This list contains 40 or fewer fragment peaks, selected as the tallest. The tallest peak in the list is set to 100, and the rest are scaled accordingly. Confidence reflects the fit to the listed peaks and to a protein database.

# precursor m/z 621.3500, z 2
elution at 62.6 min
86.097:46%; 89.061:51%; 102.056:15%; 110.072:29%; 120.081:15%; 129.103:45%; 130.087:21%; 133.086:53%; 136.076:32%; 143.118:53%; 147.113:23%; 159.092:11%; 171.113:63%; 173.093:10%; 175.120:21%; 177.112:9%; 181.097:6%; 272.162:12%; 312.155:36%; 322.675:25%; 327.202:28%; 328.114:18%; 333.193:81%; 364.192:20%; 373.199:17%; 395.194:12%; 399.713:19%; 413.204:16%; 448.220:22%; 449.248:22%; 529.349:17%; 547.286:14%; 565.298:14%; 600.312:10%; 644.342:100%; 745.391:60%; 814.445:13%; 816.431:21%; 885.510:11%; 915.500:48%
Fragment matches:
147.11 y1
333.19 y2
448.22 y3
547.29 y4
644.34 y5
322.68 y5^2+
745.39 y6
373.20 y6^2+
816.43 y7
915.50 y8
171.11 b1
129.10 y1-H2O
130.09 y1-NH3
364.19 y6-H2O^2+
399.71 y7-H2O^2+
449.25 y8-H2O^2+
143.12 a1
173.09 internal-AT
272.16 internal-VAT
312.16 internal-PVD
413.20 internal-TPVD
159.09 imm W
Possible peptides:
* [Acetyl]-KRVATPVDWK	probable
Modifications: acetylation on the N-terminus
Explained intensity: 65%
Bond coverage: 9 of 9
Taxon: Homo sapiens
Neutral mass: 1240.685 Da

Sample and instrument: The sample material stems from Homo sapiens. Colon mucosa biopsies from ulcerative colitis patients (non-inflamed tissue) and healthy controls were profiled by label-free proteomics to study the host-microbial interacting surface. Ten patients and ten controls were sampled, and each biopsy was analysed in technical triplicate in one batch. Experimental condition: material: colon mucosa biopsy (sigmoid); clinical group: ulcerative colitis (non-inflamed tissue); method: nanoLC C18, Q Exactive Plus, positive DDA, label-free. Tandem mass spectra were obtained by HCD.